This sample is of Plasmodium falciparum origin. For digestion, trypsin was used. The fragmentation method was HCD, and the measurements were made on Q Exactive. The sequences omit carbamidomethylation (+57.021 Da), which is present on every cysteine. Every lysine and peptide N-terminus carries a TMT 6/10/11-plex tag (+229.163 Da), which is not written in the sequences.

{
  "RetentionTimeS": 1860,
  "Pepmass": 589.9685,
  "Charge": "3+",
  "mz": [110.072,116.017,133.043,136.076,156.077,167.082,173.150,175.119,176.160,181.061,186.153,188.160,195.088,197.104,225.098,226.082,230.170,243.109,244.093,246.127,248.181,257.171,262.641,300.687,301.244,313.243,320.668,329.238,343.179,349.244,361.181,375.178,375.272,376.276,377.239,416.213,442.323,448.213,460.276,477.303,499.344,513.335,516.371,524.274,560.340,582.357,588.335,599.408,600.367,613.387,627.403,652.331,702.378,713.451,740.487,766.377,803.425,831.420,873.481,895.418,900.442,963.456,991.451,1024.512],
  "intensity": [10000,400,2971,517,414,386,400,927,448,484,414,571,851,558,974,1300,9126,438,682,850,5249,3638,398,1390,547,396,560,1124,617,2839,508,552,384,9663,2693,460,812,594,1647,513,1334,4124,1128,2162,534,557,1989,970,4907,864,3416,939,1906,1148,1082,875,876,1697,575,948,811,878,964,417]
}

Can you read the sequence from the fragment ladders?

The uncharged mass of the precursor at m/z 589.9685 (3+) is 1766.884 Da.

Stepping through the y ions from the C-terminus, beginning from water plus a proton (19.018):
y1 376.276: +357.258 = K(+229.16)
y2 513.335: +137.059 = H
y3 600.367: +87.032 = S
y4 713.451: +113.084 = L/I
y5 873.481: +160.030 = C(+57.02)
Remainder from the last y ion to MH+: 894.41 = a gap, not read here

Here is the b series, read from the N-terminus and starting from a proton (1.007):
b1 377.239: +376.232 = F with the terminal +229.16
b2 524.274: +147.035 = M(+15.99)
b3 652.331: +128.057 = Q
b4 766.377: +114.046 = N
b5 895.418: +129.041 = E

The peptide that matches is FM(+15.99)QNECLSHK, with a calculated mass of 1766.885 Da. Caveat: nothing in these steps tells L from I.

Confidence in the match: firm
Explained peaks: imm. H = 110.072; imm. C(cam) = 133.043; SH-CO internal = 197.104; SH internal = 225.098; NE-H2O internal = 226.082; whole tag = 230.170; QN internal = 243.109; NE internal = 244.093; y2(2+) = 257.171; y3(2+) = 300.687; a1 = 349.244; y1 = 376.276; b1 = 377.239; b2-CH4SO = 460.276; y2 = 513.335; b2 = 524.274; y3-H2O = 582.357; b3-CH4SO = 588.335; y3 = 600.367; b3 = 652.331; b4-CH4SO = 702.378; y4 = 713.451; b4 = 766.377; b5-CH4SO = 831.420; y5 = 873.481; b5 = 895.418; b6-CH4SO = 991.451